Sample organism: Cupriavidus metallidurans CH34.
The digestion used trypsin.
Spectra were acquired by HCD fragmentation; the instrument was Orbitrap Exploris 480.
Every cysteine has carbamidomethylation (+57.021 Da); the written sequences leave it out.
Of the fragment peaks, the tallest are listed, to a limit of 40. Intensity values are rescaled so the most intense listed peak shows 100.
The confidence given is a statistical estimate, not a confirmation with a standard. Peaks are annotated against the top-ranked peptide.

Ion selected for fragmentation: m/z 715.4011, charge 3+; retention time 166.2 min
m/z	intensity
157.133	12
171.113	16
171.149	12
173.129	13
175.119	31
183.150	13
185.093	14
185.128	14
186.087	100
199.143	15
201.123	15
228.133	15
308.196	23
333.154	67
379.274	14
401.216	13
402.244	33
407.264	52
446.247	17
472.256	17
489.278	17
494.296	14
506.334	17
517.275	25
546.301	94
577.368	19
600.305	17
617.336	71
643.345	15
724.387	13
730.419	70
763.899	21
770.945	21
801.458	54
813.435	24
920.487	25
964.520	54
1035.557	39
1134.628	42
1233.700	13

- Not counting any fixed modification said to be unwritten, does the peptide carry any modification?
  No, there is none to report.

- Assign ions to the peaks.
  m/z 175.119: y1
m/z 489.278: y4
m/z 546.301: y5
m/z 617.336: y6
m/z 730.419: y7
m/z 801.458: y8
m/z 964.520: y9
m/z 1035.557: y10
m/z 1134.628: y11
m/z 1233.700: y12
m/z 770.945: y15++
m/z 186.087: b2
m/z 333.154: b3
m/z 517.275: b5
m/z 472.256: y4-NH3
m/z 600.305: y6-NH3
m/z 157.133: internal LA-CO
m/z 171.113: internal VA
m/z 171.149: internal VV-CO
m/z 173.129: internal VT-CO
m/z 185.093: internal SP
m/z 185.128: internal LA
m/z 199.143: internal VV
m/z 201.123: internal VT
m/z 308.196: internal PPL
m/z 407.264: internal PPLV
m/z 506.334: internal PPLVV
m/z 577.368: internal PPLVVA

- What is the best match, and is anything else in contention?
  ANFLASPPLVVAYAIAGNVTR
Estimated confidence: firm, 99%

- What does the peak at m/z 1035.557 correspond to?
  Assignment for m/z 1035.557: y10, i.e. the last 10 residues (AYAIAGNVTR), charge 1+.

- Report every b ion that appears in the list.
  b2, b3 and b5.

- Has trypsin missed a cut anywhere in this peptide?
  There are none.

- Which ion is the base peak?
  Peak m/z 186.087 -> b2: the first 2 residues (AN), charge 1+.